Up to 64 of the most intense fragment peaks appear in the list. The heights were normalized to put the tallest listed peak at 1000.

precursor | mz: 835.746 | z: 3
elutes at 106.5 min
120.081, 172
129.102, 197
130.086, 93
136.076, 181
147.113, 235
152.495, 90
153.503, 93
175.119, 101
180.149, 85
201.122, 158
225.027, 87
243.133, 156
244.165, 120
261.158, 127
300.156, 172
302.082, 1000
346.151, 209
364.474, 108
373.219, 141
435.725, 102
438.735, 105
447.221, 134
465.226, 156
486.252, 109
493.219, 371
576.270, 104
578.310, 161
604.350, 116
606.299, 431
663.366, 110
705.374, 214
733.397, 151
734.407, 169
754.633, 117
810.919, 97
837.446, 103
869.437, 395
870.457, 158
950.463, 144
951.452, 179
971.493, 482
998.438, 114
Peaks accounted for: 147.113 (y1 +K), 604.350 (y6), 733.397 (y7 +E), 870.457 (y8 +H), 435.725 (y8²⁺), 971.493 (y9 +T), 486.252 (y9²⁺), 950.463 (y17²⁺), 346.151 (b3 +[Gln->pyro-Glu]-QPH), 493.219 (b4 +F), 606.299 (b5 +I), 705.374 (b6 +V), 951.452 (b16²⁺), 129.102 (y1-H2O), 130.086 (y1-NH3), 465.226 (a4), 578.310 (a5), 201.122 (internal VT), 261.158 (internal FI), 120.081 (imm. F)
Top hit: [Gln->pyro-Glu]-QPHFIVWDNSDLVTHEVMGGLK [90%]
Elemental formula: C114H169N29O33S; Cleavages seen: 9 of 21; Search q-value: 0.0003; Protein match: Glycerol-3-phosphate dehydrogenase [NAD(+)] GPDHC1, cytosolic (GPDHC1, O22216); Residues: 264-285; Neutral mass: 2504.216 Da; Order not shown by the fragments: Q1-H3, W7-V13, V17-L21

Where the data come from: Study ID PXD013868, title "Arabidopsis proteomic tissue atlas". The origin of the sample is Arabidopsis thaliana. Sample conditions: strain: Columbia-0; genotype: wild type. Proteolysis: trypsin. MS2 spectra: HCD, acquired on Q Exactive HF.